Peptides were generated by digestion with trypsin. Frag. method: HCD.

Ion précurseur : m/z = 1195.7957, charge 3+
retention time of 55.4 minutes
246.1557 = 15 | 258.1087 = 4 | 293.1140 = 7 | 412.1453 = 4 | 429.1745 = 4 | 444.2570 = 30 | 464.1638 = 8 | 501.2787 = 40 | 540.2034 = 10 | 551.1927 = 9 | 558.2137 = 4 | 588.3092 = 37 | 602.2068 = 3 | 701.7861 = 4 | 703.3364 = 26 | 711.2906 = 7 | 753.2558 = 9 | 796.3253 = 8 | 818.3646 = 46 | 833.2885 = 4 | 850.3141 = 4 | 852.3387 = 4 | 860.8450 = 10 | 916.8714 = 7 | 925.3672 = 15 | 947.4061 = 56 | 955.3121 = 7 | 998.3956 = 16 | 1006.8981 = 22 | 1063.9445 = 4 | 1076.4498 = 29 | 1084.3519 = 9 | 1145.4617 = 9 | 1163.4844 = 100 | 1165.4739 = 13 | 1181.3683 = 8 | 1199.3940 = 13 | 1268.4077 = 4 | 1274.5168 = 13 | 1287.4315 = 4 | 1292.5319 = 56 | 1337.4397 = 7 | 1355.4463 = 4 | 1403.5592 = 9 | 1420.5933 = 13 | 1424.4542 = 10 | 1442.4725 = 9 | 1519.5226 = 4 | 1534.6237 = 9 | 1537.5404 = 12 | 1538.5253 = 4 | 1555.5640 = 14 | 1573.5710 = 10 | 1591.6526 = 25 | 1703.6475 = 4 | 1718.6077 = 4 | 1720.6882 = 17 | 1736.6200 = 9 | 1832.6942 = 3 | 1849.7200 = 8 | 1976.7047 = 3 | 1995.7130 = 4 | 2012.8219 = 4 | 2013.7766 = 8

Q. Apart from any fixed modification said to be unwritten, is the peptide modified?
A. None to report.

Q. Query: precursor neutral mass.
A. The m/z less the proton mass (1.00728), all multiplied by 3, is 3584.365 Da.

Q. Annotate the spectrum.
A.
246.1557,y2
258.1087,internal-QE
293.1140,internal-YE
429.1745,internal-EGNQ
444.2570,y4
464.1638,b5
501.2787,y5
551.1927,b6
588.3092,y6
701.7861,y13-18^2
703.3364,y7
753.2558,b8
796.3253,y15^2
818.3646,y8
852.3387,y16-17^2
860.8450,y16^2
916.8714,y17-17^2
925.3672,y17^2
947.4061,y9
955.3121,b10
998.3956,y18-17^2
1006.8981,y18^2
1076.4498,y10
1084.3519,b11
1145.4617,y11-18
1163.4844,y11
1181.3683,b12-18
1199.3940,b12
1268.4077,b13-18
1274.5168,y12-18
1292.5319,y12
1355.4463,b14-18
1403.5592,y13-17
1420.5933,y13
1442.4725,b15-18
1534.6237,y14
1555.5640,b16-18
1573.5710,b16
1591.6526,y15
1703.6475,y16-17
1718.6077,b17-18
1720.6882,y16
1736.6200,b17
1832.6942,y17-17
1849.7200,y17
1976.7047,b19-18
2012.8219,y18

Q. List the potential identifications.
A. SSSSDSSDSDEDSSSLYEEGNQESEEDDSGPTAR 99%

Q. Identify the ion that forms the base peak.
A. m/z 1163.4844 represents y11, namely the last 11 residues (SEEDDSGPTAR), charge 1+.

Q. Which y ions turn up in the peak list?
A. y2, y4, y5, y6, y7, y8, y9, y10, y11, y12, y13, y14, y15, y16, y17 and y18.